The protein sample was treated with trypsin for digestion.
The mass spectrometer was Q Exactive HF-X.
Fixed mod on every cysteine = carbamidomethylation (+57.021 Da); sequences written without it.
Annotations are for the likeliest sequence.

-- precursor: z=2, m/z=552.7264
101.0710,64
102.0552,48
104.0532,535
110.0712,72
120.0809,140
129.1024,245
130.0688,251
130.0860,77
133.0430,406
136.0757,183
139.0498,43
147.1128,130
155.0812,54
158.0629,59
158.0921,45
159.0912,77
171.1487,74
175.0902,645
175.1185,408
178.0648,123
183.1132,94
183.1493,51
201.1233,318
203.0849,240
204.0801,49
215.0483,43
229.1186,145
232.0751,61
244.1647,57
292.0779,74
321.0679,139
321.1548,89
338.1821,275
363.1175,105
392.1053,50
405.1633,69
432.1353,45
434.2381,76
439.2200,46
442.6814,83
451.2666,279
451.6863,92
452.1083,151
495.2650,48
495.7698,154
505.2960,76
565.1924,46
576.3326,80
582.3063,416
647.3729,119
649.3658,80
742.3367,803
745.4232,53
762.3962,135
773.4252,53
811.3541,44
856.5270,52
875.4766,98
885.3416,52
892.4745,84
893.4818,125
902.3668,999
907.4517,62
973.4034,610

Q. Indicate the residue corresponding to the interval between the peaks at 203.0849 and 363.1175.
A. The gap is 160.0326, which matches cysteine (C) with carbamidomethylation, residue mass 160.0306.

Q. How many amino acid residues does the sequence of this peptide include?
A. 8 amino acid residues.

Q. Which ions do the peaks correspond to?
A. immonium M at 104.0532; immonium C(cam) at 133.0430; immonium Y at 136.0757; y1-NH3 at 158.0921; a2 at 175.0902; y1 at 175.1185; b2 at 203.0849; int AC-CO at 204.0801; int AC at 232.0751; int CM at 292.0779; int CC at 321.0679; y2-NH3 at 321.1548; y2 at 338.1821; b3 at 363.1175; int ACC at 392.1053; int CML at 405.1633; y3-NH3 at 434.2381; y3 at 451.2666; y6^2 at 451.6863; int CCM at 452.1083; int CCML at 565.1924; y4 at 582.3063; y5 at 742.3367; y6-NH3 at 885.3416; y6 at 902.3668; y7 at 973.4034

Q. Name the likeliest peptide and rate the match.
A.
#1 MACCMLYR | very strong

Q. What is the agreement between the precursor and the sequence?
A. Computed m/z 552.7265, giving -0.2 ppm error.

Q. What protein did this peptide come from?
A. Tubulin alpha chain (DPMN_046035, A0A9D4D8V4, Dreissena polymorpha), residues 313 to 320; it is shared, with other genes numbering 11.

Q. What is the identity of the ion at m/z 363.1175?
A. Peak m/z 363.1175 -> b3: the first 3 residues (MAC), charge 1+.